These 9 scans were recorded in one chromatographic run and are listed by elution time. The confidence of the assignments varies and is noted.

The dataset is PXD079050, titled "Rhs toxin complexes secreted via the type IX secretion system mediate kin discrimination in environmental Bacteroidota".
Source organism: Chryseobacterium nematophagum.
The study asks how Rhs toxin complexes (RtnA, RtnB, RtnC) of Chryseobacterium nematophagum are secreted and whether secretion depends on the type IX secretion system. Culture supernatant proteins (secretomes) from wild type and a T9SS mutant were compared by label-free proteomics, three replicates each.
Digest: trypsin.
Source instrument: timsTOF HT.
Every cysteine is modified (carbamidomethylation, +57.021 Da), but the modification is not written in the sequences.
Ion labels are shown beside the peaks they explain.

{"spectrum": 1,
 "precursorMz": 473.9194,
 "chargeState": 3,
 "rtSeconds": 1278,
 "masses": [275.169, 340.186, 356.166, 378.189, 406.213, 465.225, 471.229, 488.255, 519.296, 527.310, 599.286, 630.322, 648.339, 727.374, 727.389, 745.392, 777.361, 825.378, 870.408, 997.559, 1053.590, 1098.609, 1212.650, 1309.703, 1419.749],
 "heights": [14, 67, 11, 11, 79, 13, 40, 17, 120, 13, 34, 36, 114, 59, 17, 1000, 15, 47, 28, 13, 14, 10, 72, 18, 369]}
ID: unidentified

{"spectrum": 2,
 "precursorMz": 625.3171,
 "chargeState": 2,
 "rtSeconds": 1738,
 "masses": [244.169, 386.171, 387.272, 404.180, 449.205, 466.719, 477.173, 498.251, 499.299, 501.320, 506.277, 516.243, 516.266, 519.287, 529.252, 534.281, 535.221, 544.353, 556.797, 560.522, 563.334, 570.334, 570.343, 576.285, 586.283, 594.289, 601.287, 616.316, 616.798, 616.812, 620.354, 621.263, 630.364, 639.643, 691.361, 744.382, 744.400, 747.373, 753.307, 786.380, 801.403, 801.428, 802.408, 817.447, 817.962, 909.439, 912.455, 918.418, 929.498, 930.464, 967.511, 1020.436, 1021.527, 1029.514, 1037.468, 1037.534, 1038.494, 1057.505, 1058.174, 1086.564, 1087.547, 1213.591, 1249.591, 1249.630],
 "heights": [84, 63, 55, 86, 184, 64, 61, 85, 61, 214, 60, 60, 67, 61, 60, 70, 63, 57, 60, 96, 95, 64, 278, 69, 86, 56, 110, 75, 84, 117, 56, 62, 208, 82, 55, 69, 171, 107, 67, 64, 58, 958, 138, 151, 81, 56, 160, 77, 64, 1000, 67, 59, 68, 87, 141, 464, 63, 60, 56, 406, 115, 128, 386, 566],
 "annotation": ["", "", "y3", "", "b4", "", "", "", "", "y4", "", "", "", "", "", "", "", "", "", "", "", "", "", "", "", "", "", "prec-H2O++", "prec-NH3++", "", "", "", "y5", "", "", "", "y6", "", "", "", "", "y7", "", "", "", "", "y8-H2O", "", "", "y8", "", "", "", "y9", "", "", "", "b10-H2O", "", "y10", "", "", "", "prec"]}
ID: YGVEGNQ(deam)NLVR
Reliability: 95%
Other contenders: none found

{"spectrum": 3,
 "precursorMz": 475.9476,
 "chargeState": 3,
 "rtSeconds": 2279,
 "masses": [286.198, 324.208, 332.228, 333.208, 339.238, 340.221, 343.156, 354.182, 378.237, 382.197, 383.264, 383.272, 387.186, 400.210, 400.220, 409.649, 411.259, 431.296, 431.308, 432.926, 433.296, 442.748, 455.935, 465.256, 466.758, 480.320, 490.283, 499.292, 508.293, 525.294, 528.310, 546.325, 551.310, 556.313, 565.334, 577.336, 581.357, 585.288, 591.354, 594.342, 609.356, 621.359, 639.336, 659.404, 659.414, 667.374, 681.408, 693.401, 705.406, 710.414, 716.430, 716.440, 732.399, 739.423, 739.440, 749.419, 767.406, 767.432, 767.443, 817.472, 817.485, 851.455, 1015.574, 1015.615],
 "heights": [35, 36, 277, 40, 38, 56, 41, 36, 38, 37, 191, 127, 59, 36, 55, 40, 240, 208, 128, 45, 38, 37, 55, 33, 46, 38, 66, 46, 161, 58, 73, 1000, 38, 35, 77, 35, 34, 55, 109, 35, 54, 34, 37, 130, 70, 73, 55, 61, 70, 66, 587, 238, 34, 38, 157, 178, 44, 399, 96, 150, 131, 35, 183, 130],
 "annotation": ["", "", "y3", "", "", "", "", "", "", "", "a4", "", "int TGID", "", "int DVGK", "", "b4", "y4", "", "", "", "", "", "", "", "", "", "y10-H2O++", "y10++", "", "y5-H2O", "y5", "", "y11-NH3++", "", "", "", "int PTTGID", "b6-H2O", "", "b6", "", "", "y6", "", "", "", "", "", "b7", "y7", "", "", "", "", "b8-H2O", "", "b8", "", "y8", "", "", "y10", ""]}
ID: T(-h2o)LTLPTTGIDVGKK
Reliability: 45%
Other contenders: TLT(-h2o)LPTTGIDVGKK (45%); anything else (10%)
Localization is not certain.
Source protein: Uncharacterized protein (D1632_06705, A0A3M7L999)
Residues: 149-162
Organism: Chryseobacterium nematophagum

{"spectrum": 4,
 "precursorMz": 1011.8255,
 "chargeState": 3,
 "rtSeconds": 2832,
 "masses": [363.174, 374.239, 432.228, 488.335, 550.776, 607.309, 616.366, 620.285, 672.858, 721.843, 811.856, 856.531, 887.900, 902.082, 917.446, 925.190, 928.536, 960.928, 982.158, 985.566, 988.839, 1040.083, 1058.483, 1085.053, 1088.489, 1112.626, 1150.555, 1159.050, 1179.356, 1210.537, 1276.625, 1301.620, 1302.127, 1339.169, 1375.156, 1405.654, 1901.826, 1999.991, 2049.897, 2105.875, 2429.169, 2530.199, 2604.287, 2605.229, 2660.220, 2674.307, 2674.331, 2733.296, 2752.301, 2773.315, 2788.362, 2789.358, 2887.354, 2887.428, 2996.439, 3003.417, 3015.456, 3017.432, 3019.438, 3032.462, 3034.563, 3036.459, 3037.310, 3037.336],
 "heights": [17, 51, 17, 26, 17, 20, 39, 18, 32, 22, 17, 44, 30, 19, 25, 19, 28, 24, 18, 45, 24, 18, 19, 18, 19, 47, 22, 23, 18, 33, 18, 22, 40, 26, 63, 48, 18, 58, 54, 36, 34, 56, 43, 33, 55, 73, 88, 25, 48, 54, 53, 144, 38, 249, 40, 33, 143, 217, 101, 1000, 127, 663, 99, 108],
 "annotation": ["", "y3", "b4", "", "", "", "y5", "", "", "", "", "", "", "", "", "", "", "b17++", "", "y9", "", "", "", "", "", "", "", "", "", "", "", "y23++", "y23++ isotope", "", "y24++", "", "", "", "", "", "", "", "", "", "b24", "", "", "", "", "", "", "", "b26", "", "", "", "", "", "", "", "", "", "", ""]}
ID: NGIFATNEWKNDN(deam)GQTEQGALQQ(deam)LNIK
Reliability: 35%
Other contenders: NGIFATN(deam)EWKNDNGQTEQGALQQ(deam)LNIK (20%); NGIFATNEWKNDNGQTEQ(deam)GALQQ(deam)LNIK (5%); NGIFATNEWKNDNGQ(deam)TEQGALQQ(deam)LNIK (5%); anything else (35%)
Localization is not certain.

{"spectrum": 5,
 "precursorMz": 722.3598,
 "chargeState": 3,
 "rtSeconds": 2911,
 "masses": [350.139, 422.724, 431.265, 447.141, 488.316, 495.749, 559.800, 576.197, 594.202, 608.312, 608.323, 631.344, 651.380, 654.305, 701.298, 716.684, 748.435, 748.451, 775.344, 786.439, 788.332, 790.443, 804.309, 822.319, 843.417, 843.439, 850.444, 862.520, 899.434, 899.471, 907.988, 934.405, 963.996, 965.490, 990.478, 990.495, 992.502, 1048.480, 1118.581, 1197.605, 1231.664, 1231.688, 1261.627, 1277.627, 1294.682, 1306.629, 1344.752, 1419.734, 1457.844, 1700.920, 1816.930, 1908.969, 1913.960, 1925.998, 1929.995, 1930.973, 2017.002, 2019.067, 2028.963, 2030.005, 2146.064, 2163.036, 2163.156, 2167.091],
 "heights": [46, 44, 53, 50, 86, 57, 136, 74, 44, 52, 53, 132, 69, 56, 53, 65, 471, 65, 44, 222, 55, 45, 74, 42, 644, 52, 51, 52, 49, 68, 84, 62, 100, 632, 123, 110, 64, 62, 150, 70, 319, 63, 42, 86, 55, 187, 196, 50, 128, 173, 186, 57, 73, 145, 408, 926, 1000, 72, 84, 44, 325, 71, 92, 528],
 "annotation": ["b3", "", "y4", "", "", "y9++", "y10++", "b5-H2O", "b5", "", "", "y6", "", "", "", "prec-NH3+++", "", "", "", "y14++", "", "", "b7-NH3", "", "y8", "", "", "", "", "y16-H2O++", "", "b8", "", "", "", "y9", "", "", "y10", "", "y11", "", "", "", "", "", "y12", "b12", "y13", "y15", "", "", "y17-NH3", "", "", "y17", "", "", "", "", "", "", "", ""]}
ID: FSDN(deam)ENLIIKFPDAEGNIK
Reliability: 25%
Other contenders: anything else (75%)

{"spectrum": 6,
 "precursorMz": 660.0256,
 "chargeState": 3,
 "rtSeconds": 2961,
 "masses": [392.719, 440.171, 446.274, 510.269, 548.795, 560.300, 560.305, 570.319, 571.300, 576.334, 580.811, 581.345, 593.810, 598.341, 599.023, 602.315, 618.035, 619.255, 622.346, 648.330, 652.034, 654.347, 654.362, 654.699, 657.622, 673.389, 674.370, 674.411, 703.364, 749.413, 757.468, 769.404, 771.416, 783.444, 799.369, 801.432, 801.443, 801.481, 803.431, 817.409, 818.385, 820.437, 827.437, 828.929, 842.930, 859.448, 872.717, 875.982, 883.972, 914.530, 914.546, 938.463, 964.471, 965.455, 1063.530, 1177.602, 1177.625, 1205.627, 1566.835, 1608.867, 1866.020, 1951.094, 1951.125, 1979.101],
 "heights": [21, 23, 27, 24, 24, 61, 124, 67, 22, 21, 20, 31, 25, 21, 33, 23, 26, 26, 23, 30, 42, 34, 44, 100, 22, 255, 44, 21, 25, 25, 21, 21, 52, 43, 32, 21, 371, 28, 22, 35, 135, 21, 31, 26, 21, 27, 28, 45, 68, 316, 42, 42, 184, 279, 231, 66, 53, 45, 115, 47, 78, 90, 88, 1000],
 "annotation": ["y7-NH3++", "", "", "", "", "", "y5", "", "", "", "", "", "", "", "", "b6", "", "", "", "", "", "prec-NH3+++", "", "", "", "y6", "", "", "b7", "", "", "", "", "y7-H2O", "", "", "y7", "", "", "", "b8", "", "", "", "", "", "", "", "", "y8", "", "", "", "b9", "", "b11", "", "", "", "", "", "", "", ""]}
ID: KAVN(deam)TSTDFVIQLDNAIK
Reliability: 80%
Other contenders: anything else (20%)

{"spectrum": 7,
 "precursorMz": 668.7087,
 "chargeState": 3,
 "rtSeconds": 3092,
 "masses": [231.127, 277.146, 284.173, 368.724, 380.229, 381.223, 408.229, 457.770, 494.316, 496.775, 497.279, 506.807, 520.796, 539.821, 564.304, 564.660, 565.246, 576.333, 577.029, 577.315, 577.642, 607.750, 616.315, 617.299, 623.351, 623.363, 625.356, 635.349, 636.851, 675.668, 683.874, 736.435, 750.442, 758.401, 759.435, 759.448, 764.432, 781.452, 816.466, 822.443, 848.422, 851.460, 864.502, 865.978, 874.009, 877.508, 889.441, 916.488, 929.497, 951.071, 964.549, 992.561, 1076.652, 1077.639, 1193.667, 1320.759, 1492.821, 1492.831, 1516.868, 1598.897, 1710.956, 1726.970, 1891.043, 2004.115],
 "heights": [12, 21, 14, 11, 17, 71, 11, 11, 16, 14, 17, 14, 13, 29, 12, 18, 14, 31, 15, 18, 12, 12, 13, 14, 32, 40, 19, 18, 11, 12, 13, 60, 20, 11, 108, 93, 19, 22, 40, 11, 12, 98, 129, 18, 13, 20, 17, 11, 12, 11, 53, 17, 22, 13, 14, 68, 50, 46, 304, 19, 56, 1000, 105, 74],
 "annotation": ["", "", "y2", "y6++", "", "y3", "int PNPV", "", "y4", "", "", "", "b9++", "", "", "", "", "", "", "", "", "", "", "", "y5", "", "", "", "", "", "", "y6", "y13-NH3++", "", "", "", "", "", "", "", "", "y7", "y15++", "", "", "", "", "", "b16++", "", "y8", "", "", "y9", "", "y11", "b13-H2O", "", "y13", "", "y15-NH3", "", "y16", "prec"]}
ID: IYPNPVKDLLN(deam)IELPHK
Reliability: 99%
Other contenders: none found

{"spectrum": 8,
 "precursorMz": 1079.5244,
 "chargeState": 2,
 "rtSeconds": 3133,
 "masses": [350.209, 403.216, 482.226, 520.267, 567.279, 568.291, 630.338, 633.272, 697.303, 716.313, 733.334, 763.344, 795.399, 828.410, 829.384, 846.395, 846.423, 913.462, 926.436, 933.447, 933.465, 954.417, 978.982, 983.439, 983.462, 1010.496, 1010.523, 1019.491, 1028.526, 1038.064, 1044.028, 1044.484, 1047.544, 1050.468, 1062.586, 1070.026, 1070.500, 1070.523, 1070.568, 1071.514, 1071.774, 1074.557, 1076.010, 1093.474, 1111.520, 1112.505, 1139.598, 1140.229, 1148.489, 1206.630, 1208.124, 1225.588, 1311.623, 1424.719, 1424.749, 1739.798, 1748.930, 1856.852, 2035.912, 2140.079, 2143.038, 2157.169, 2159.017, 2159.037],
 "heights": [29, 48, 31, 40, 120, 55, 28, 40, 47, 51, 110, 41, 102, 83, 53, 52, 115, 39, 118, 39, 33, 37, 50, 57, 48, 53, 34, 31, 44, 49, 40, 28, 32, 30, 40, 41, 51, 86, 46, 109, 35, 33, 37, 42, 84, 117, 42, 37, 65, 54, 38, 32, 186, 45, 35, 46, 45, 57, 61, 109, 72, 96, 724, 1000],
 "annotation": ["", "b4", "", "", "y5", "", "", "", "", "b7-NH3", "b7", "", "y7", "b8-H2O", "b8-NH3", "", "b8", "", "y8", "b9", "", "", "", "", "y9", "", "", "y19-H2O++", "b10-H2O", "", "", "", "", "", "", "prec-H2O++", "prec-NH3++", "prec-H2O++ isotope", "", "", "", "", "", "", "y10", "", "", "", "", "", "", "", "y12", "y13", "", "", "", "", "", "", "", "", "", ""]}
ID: TTVTDNTLSLQGMEVSMTTK with an M+1 precursor
Reliability: 90%
Other contenders: none found

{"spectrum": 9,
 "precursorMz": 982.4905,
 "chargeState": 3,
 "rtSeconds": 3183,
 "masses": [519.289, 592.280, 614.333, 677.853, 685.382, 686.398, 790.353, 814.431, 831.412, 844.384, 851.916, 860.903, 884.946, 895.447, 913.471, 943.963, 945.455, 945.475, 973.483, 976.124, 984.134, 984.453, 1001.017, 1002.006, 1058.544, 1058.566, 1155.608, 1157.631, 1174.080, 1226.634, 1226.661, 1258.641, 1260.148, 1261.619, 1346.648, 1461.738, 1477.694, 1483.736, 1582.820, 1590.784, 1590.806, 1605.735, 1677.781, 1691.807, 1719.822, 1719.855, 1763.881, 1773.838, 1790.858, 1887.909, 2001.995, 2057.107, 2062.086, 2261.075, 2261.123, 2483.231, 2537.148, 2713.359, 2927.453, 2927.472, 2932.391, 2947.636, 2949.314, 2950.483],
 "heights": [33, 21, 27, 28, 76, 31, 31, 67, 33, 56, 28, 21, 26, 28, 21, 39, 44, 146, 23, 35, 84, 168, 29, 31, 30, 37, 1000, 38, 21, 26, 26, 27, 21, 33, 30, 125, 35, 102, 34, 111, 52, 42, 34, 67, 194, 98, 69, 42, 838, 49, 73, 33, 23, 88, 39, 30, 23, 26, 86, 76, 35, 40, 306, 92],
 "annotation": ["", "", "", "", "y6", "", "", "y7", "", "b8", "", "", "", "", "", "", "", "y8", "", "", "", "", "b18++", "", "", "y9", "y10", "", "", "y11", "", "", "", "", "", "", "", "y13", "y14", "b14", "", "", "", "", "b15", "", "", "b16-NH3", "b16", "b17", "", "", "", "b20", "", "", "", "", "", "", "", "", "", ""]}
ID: FPDAEGNIKN(deam)YIVQEAPIMEPELQAK
Reliability: 70%
Other contenders: FPDAEGNIKNYIVQ(deam)EAPIMEPELQAK (15%); anything else (15%)
Localization is not certain.